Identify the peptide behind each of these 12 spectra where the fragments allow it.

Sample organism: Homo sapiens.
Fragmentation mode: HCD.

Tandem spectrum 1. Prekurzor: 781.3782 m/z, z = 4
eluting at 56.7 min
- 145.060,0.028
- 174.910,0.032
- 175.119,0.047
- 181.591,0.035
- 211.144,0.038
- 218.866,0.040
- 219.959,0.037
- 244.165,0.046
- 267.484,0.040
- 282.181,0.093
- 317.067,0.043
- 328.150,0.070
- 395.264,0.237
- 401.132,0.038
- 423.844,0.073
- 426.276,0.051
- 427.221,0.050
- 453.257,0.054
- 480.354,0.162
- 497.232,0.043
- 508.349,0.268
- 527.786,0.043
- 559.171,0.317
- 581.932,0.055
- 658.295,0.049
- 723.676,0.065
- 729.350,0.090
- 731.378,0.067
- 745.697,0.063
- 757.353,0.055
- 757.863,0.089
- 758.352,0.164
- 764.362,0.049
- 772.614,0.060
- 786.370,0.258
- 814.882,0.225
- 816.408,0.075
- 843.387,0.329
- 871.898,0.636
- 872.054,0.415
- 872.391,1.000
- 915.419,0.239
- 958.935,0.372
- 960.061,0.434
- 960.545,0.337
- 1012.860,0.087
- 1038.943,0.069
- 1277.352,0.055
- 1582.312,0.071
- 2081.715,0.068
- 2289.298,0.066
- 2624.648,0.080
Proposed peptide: LPLALPPASQGC(cam)SSGGGGGGGGGSSAGGSGNSRPPR at M+1 (fairly confident)
Matched peaks:
  175.119 y1 +R
  729.350 y17(2+)
  757.863 y18(2+) +G
  786.370 y19(2+) +G
  814.882 y20(2+) +G
  843.387 y21(2+) +G
  871.898 y22(2+) +G
  915.419 y23(2+) +S
  958.935 y24(2+) +S
  1038.943 y25(2+) +C(cam)
  872.054 y31(3+)
  211.144 b2 +LP
  395.264 b4 +LA
  508.349 b5 +L
  427.221 y8-17(2+)
  480.354 a5
  145.060 int(SG)
  282.181 int(PLA)
  872.391 y31(3+) iso1

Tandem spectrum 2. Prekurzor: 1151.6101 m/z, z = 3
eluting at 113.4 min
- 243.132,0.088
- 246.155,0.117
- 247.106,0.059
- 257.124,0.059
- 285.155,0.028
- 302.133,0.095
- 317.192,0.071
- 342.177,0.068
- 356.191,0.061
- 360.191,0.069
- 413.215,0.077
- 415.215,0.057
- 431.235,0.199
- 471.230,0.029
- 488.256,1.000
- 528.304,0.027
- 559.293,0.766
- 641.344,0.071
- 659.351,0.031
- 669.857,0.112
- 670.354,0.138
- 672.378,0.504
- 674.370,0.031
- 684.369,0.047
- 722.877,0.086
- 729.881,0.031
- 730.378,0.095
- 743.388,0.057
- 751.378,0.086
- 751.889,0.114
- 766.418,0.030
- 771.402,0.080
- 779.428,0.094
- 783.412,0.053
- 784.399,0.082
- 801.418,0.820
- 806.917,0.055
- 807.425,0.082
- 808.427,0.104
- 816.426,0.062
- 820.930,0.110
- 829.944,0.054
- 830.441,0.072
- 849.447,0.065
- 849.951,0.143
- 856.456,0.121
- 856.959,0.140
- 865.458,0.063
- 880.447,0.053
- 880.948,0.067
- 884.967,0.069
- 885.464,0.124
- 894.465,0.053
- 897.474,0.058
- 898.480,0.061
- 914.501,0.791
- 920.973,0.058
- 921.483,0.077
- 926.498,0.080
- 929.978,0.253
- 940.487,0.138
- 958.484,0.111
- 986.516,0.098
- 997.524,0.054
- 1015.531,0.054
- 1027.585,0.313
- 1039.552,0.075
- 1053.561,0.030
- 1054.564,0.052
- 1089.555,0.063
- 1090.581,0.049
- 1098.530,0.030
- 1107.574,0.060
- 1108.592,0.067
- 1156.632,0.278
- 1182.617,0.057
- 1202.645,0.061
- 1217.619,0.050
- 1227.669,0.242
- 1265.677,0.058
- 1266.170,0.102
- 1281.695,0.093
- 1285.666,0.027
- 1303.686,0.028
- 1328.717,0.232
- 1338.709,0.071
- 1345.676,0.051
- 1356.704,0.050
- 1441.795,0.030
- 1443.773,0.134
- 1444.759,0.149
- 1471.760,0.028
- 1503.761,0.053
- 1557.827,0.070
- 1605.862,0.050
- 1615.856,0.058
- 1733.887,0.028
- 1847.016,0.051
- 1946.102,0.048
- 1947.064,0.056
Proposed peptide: YAERVGAGAPVYMAAVLEYLTAEILELAGNAAR (fairly confident)
Matched peaks:
  246.155 y2 +AR
  317.192 y3 +A
  431.235 y4 +N
  488.256 y5 +G
  559.293 y6 +A
  672.378 y7 +L
  801.418 y8 +E
  914.501 y9 +L
  1027.585 y10 +I
  1156.632 y11 +E
  1227.669 y12 +A
  1328.717 y13 +T
  1441.795 y14 +L
  1733.887 y16 +EY
  471.230 y5-17
  783.412 y8-18
  784.399 y8-17
  897.474 y9-17
  1182.617 y22-18(2+)
  243.132 int(LE)
  257.124 int(NAA)
  285.155 int(VGAG)
  302.133 int(TAE)
  356.191 int(LAGN)
  360.191 int(PVY)
  415.215 int(LTAE)
  898.480 y9-17 iso1

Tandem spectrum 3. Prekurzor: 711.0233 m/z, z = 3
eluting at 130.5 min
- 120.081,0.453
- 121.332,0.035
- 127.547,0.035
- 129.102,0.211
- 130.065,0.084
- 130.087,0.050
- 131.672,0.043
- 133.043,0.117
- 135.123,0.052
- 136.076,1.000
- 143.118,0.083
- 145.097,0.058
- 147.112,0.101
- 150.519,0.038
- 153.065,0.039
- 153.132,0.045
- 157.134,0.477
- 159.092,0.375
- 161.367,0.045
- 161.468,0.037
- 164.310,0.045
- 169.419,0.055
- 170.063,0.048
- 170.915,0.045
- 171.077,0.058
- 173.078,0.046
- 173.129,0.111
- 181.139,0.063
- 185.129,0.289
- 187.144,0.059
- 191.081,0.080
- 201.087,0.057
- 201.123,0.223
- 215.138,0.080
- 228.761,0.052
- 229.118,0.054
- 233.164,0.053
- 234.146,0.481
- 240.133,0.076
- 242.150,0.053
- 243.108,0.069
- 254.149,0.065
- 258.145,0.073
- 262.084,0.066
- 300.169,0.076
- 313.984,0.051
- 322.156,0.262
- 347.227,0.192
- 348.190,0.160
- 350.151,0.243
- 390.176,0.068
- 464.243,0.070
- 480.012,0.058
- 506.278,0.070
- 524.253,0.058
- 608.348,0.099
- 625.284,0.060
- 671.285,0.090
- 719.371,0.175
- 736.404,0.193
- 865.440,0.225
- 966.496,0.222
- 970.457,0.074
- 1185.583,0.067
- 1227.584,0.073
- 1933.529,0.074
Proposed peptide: ALYWLSGLTC(cam)TEQNFISK (confident)
Matched peaks:
  147.112 y1 +K
  234.146 y2 +S
  347.227 y3 +I
  608.348 y5 +NF
  736.404 y6 +Q
  865.440 y7 +E
  966.496 y8 +T
  1227.584 y10 +TC(cam)
  185.129 b2 +AL
  348.190 b3 +Y
  129.102 y1-18
  130.087 y1-17
  719.371 y6-17
  157.134 a2
  173.129 int(LS-28)
  187.144 int(LT-28)
  201.123 int(LS)
  215.138 int(LT)
  240.133 int(LSG-18)
  243.108 int(QN)
  258.145 int(LSG)
  300.169 int(WL)
  322.156 int(YW-28)
  350.151 int(YW)
  390.176 int(QNF)
  120.081 F immonium
  133.043 C(cam) immonium
  136.076 Y immonium
  159.092 W immonium

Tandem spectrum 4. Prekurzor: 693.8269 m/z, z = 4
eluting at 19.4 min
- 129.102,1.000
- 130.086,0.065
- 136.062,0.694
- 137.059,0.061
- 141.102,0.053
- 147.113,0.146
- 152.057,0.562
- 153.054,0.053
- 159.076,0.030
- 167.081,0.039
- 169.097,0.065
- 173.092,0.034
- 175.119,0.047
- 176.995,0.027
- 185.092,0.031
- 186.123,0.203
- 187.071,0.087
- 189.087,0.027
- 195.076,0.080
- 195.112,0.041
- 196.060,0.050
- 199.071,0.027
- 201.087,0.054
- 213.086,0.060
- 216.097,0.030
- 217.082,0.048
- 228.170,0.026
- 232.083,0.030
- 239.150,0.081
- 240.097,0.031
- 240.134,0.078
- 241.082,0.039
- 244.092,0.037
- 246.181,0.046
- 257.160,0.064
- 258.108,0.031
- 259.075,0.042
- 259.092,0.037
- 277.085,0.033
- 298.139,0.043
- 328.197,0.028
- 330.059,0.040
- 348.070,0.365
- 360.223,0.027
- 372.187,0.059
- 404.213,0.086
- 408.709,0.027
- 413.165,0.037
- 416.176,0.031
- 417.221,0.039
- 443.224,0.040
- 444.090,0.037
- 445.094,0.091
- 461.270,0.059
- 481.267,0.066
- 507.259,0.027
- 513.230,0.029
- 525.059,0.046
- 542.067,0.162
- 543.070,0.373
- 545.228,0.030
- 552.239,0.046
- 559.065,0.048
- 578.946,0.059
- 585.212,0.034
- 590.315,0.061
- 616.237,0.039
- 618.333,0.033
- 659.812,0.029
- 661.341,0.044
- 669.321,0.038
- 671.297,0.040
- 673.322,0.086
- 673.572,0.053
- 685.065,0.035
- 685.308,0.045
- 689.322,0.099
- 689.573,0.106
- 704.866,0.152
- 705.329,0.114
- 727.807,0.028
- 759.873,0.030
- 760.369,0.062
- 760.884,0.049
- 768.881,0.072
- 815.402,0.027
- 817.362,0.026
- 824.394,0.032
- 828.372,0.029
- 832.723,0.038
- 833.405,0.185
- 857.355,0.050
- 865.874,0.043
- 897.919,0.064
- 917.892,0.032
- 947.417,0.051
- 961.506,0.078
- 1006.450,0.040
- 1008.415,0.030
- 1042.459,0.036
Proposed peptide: EM(ox)KNDKSEEEQSSSSVKKDETNVK (confident)
Matched peaks:
  147.113 y1 +K
  246.181 y2 +V
  360.223 y3 +N
  461.270 y4 +T
  590.315 y5 +E
  417.221 y7(2+) +KD
  481.267 y8(2+) +K
  704.866 y13(2+)
  277.085 b2 +EM(ox)
  129.102 y1-18
  130.086 y1-17
  228.170 y2-18
  408.709 y7-17(2+)
  213.086 b2-64
  259.075 b2-18
  616.237 b5-18
  545.228 b9-18(2+)
  689.322 p-18(4+)
  689.573 p-17(4+)

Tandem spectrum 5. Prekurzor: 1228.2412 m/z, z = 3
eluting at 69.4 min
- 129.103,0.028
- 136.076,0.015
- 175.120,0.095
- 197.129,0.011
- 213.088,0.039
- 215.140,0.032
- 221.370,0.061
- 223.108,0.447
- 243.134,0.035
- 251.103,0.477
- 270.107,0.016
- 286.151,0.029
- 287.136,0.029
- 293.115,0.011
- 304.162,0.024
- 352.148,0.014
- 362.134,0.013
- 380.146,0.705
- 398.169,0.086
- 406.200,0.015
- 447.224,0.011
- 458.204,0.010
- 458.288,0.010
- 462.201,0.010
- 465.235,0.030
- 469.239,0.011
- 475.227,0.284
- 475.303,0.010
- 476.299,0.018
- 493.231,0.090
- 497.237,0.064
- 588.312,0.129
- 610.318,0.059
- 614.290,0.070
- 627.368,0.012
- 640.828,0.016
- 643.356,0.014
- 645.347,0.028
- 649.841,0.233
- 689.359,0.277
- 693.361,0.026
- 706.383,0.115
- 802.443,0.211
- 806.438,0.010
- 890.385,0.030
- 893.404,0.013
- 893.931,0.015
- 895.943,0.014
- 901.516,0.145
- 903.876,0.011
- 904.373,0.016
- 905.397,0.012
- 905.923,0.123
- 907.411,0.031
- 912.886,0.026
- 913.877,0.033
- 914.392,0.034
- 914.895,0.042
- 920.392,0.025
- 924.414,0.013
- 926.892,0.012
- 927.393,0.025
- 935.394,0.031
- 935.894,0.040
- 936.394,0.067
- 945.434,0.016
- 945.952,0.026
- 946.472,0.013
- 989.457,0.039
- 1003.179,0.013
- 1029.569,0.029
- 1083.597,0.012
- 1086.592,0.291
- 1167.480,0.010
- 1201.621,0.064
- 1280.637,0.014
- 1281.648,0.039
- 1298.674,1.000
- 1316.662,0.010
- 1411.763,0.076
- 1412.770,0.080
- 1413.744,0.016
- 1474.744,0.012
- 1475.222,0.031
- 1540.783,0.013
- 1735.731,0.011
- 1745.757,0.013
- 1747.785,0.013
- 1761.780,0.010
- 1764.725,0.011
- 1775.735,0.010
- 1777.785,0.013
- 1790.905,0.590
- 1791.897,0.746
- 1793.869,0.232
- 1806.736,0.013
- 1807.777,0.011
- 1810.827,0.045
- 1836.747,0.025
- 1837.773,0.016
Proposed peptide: DFEQEMVRAAASSSPERSYELPDGQVITIGNER at M+1 (tentative); alternatively DFEQ(deam)EMVRAAASSSPERSYELPDGQVITIGNER (tentative)
A deamidated peptide is hard to tell from a heavier isotope of the unmodified one.
Matched peaks (top candidate):
  175.120 y1 +R
  304.162 y2 +E
  475.227 y4 +GN
  588.312 y5 +I
  689.359 y6 +T
  802.443 y7 +I
  901.516 y8 +V
  1029.569 y9 +Q
  1086.592 y10 +G
  1201.621 y11 +D
  1298.674 y12 +P
  649.841 y12(2+)
  1411.763 y13 +L
  706.383 y13(2+)
  1790.905 y16 +SYE
  286.151 y2-18
  287.136 y2-17
  458.204 y4-17
  1281.648 y12-17
  197.129 int(IT-18)
  213.088 int(PD)
  215.140 int(IT)
  223.108 int(SY-28)
  243.134 int(EL)
  251.103 int(SY)
  270.107 int(PDG)
  293.115 int(YE)
  362.134 int(SYE-18)
  380.146 int(SYE)
  398.169 int(PDGQ)
  406.200 int(YEL)
  493.231 int(SYEL)
  497.237 int(PDGQV)
  610.318 int(PDGQVI)
  136.076 Y immonium
  1412.770 y13 iso1
  1791.897 y16 iso1

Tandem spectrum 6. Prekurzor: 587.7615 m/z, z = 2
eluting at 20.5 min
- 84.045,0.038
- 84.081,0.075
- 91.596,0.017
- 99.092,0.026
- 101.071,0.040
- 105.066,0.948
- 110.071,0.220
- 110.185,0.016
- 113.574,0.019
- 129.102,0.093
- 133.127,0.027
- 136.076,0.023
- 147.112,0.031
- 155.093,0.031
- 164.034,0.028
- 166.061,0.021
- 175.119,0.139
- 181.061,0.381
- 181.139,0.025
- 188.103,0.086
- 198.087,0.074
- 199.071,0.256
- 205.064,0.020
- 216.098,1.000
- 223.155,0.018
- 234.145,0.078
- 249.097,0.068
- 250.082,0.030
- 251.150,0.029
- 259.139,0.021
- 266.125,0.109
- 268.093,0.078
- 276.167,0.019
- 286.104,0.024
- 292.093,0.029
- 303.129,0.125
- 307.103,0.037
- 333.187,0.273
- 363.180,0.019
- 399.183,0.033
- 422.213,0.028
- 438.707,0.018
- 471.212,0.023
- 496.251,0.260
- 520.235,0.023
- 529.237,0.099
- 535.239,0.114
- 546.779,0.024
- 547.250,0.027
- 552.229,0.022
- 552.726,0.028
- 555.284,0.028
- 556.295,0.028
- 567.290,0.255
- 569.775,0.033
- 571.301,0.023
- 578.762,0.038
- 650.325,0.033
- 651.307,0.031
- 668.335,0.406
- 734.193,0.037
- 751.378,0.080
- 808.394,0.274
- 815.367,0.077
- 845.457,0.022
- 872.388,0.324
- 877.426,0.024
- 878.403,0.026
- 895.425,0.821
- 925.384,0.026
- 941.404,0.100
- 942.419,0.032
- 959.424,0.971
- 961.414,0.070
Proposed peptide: SQSGM(ox)TAYGTR (confident)
Matched peaks:
  175.119 y1 +R
  276.167 y2 +T
  333.187 y3 +G
  496.251 y4 +Y
  567.290 y5 +A
  668.335 y6 +T
  815.367 y7 +M(ox)
  872.388 y8 +G
  959.424 y9 +S
  216.098 b2 +SQ
  303.129 b3 +S
  259.139 y2-17
  650.325 y6-18
  651.307 y6-17
  399.183 y7-18(2+)
  808.394 y8-64
  895.425 y9-64
  941.404 y9-18
  471.212 y9-18(2+)
  535.239 y10-18(2+)
  198.087 b2-18
  199.071 b2-17
  286.104 b3-17
  188.103 a2
  205.064 int(GM(ox))
  292.093 int(SGM(ox))
  84.045 Q-17 immonium
  101.071 Q immonium
  136.076 Y immonium

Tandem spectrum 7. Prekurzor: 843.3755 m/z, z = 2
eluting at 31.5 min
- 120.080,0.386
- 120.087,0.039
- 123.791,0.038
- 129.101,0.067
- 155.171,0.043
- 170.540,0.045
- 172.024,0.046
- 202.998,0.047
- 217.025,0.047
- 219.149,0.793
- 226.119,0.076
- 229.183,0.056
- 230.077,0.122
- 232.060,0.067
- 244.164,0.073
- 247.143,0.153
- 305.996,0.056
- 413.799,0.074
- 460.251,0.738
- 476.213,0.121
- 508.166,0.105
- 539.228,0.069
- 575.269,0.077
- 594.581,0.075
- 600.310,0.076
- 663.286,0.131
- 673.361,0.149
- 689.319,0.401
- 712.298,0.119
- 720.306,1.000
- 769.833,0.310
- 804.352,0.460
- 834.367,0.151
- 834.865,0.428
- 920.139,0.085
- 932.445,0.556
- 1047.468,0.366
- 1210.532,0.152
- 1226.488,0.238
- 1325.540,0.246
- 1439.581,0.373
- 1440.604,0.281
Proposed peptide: FVNDYDKDNDGRLD (confident)
Matched peaks:
  460.251 y4
  575.269 y5 +D
  689.319 y6 +N
  804.352 y7 +D
  932.445 y8 +K
  1047.468 y9 +D
  1210.532 y10 +Y
  1325.540 y11 +D
  663.286 y11(2+)
  1439.581 y12 +N
  769.833 y13(2+) +V
  247.143 b2 +FV
  476.213 b4 +ND
  1226.488 b10
  720.306 b12(2+) +GR
  219.149 a2
  834.367 p-18(2+)
  834.865 p-17(2+)
  230.077 int(ND)
  508.166 int(NDYD)
  120.080 F immonium

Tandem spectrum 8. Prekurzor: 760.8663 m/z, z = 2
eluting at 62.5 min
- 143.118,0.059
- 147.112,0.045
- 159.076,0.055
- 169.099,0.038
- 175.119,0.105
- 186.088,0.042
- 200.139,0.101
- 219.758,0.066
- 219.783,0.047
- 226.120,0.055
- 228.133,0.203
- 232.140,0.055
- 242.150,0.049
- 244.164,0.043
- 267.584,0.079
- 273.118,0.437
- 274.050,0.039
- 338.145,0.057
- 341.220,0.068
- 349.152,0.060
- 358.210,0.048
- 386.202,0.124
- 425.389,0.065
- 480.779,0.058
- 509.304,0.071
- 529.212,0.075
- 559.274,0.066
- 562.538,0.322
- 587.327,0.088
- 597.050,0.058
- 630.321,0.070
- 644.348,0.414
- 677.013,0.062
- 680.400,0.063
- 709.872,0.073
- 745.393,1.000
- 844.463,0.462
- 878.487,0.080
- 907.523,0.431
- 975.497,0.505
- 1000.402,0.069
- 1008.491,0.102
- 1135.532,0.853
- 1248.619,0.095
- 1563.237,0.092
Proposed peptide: TGNLC(cam)MVTGGANLGR (confident)
Matched peaks:
  175.119 y1 +R
  232.140 y2 +G
  587.327 y6
  644.348 y7 +G
  745.393 y8 +T
  844.463 y9 +V
  975.497 y10 +M
  1135.532 y11 +C(cam)
  1248.619 y12 +L
  159.076 b2 +TG
  273.118 b3 +N
  386.202 b4 +L
  529.212 b5-17
  358.210 a4
  186.088 int(AN)
  200.139 int(NL-28)
  228.133 int(NL)

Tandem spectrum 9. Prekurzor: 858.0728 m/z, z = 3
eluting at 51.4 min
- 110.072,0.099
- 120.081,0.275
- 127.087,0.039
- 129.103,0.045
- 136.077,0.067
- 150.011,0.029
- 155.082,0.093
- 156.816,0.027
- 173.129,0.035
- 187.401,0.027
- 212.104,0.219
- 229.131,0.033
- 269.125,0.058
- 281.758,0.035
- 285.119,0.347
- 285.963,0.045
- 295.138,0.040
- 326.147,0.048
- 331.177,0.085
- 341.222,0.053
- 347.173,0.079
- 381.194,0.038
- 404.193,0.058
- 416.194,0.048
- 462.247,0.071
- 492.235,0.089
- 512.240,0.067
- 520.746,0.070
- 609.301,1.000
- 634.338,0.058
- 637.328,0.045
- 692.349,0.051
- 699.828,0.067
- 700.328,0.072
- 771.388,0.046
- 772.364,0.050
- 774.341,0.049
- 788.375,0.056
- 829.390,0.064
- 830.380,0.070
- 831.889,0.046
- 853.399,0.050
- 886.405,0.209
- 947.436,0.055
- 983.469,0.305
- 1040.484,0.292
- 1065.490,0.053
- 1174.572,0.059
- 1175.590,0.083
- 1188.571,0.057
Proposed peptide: FGGFGGPGGVGGLGGPGGFGPGGYPGGIHE (fairly confident)
Matched peaks:
  285.119 y2 +HE
  512.240 y5 +GGI
  609.301 y6 +P
  772.364 y7 +Y
  829.390 y8 +G
  886.405 y9 +G
  983.469 y10 +P
  492.235 y10(2+)
  1040.484 y11 +G
  520.746 y11(2+)
  699.828 y15(2+)
  947.436 b12
  1174.572 b15 +LGG
  127.087 int(GP-28)
  155.082 int(GP)
  212.104 int(GGP)
  269.125 int(GGPG)
  416.194 int(PGGFG)
  462.247 int(PGGIH)
  110.072 H immonium
  120.081 F immonium
  136.077 Y immonium
  700.328 y15(2+) iso1

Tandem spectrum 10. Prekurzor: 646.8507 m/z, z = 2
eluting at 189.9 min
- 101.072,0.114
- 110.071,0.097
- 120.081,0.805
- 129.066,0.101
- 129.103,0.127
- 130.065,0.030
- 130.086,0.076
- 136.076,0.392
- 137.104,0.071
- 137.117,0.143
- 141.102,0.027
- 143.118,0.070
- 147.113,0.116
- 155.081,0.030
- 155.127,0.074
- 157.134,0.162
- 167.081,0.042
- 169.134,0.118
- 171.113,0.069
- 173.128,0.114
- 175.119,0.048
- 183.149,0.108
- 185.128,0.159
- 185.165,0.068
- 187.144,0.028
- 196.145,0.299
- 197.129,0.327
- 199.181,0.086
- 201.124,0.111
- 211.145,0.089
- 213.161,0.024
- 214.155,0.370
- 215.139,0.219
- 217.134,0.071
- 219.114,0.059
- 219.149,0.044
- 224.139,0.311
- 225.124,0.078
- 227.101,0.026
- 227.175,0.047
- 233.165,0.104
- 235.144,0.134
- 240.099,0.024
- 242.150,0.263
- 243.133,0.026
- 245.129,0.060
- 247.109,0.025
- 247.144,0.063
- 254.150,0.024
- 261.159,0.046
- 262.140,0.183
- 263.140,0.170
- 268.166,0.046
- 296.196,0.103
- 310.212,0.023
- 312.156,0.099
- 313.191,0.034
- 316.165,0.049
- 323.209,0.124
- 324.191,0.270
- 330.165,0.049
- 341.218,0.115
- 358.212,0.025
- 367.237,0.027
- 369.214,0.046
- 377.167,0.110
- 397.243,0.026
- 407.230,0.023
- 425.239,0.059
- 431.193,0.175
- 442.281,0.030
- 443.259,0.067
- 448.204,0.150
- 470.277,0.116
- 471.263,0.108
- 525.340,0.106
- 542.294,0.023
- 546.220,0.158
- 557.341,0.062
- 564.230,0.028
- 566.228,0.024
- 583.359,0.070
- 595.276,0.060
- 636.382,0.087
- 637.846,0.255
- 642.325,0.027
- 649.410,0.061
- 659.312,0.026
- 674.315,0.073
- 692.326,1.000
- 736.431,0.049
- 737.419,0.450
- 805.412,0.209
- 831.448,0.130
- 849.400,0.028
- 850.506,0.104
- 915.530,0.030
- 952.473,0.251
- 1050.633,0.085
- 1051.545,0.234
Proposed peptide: QLVFLPFADDK (confident)
Matched peaks:
  147.113 y1 +K
  262.140 y2 +D
  377.167 y3 +D
  448.204 y4 +A
  595.276 y5 +F
  692.326 y6 +P
  805.412 y7 +L
  952.473 y8 +F
  1051.545 y9 +V
  242.150 b2 +QL
  341.218 b3 +V
  129.103 y1-18
  130.086 y1-17
  674.315 y6-18
  224.139 b2-18
  225.124 b2-17
  323.209 b3-18
  324.191 b3-17
  470.277 b4-18
  471.263 b4-17
  583.359 b5-18
  101.072 a1
  214.155 a2
  637.846 p-18(2+)
  183.149 int(LP-28)
  185.165 int(LV-28)
  211.145 int(LP)
  213.161 int(LV)
  217.134 int(PF-28)
  219.114 int(FA)
  219.149 int(VF-28)
  233.165 int(FL-28)
  245.129 int(PF)
  247.144 int(VF)
  261.159 int(FL)
  316.165 int(PFA)
  358.212 int(FLP)
  431.193 int(PFAD)
  546.220 int(PFADD)
  120.081 F immonium

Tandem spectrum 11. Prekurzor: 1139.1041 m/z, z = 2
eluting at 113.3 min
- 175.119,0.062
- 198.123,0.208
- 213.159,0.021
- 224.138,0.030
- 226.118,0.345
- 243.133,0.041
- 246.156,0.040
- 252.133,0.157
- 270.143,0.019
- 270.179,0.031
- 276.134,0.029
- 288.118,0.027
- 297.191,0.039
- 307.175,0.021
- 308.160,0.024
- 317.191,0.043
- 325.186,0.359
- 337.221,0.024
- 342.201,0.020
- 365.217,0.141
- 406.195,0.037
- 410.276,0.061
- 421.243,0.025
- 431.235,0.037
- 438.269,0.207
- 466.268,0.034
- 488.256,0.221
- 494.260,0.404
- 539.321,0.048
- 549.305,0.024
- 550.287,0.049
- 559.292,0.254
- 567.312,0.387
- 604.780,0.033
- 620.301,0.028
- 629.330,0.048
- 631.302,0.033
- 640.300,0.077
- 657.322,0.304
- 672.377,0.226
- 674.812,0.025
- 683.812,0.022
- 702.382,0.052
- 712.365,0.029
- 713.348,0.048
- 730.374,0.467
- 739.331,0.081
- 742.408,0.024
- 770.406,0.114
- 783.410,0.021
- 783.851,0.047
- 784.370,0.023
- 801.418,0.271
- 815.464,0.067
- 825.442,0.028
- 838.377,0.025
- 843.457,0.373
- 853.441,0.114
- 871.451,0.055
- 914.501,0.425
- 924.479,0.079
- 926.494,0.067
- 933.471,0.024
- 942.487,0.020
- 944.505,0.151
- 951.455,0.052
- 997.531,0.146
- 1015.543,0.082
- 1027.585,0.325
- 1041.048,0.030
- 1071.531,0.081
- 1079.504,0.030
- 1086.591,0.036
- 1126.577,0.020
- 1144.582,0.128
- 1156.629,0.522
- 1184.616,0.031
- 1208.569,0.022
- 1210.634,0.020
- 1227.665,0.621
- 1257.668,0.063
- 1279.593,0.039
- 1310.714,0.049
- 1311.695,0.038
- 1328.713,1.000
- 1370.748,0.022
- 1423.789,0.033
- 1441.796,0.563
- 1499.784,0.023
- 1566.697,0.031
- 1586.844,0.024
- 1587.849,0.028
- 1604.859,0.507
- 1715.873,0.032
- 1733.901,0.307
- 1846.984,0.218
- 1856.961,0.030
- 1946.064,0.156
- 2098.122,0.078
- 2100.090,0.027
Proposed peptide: (ac)-M(ox)AAVLEYLTAEILELAGNAAR (fairly confident)
Matched peaks:
  175.119 y1 +R
  246.156 y2 +A
  317.191 y3 +A
  431.235 y4 +N
  488.256 y5 +G
  559.292 y6 +A
  672.377 y7 +L
  801.418 y8 +E
  914.501 y9 +L
  1027.585 y10 +I
  1156.629 y11 +E
  1227.665 y12 +A
  1328.713 y13 +T
  1441.796 y14 +L
  1604.859 y15 +Y
  1733.901 y16 +E
  1946.064 y18 +VL
  783.410 y8-18
  1210.634 y12-17
  1311.695 y13-17
  1423.789 y14-18
  1586.844 y15-18
  213.159 int(VL)
  243.133 int(LE)
  342.201 int(VLE)
  406.195 int(LEY)
  1587.849 y15-18 iso1

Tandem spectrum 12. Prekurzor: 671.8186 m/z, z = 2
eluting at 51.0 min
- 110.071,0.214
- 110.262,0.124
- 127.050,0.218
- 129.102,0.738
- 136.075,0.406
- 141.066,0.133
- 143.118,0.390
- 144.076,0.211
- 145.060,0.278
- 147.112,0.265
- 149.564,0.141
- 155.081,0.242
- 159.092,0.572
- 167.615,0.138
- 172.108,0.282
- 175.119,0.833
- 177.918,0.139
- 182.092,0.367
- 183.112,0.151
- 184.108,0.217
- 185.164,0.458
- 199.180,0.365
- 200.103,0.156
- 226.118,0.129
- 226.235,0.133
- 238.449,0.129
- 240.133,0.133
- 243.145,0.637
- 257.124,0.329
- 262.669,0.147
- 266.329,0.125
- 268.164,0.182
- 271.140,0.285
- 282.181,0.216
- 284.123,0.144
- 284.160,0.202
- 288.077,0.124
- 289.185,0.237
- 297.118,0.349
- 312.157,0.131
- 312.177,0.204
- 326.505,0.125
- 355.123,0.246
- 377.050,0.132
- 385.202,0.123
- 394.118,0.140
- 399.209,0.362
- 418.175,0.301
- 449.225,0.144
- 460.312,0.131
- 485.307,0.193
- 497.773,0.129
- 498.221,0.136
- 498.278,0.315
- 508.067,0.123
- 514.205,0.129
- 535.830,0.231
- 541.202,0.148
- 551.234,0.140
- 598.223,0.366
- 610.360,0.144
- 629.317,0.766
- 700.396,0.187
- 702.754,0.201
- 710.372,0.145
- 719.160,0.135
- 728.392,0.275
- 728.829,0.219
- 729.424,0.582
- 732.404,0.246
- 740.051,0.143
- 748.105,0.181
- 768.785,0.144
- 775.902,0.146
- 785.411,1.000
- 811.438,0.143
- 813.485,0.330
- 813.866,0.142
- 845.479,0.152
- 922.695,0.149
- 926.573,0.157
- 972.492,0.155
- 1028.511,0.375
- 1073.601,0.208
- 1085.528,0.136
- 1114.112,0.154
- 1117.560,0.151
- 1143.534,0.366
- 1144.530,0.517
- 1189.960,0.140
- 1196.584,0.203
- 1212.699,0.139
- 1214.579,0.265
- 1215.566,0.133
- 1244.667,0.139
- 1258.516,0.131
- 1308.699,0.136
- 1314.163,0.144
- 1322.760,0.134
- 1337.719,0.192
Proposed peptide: QAN(deam)GWGVMVSHR (confident)
Matched peaks:
  175.119 y1 +R
  312.177 y2 +H
  399.209 y3 +S
  498.278 y4 +V
  629.317 y5 +M
  728.392 y6 +V
  785.411 y7 +G
  1028.511 y9 +GW
  1143.534 y10 +N(deam)
  1214.579 y11 +A
  200.103 b2 +QA
  710.372 y6-18
  182.092 b2-18
  297.118 b3-18
  355.123 b4-17
  541.202 b5-17
  598.223 b6-17
  172.108 a2
  110.071 H immonium
  159.092 W immonium
  1144.530 y10 iso1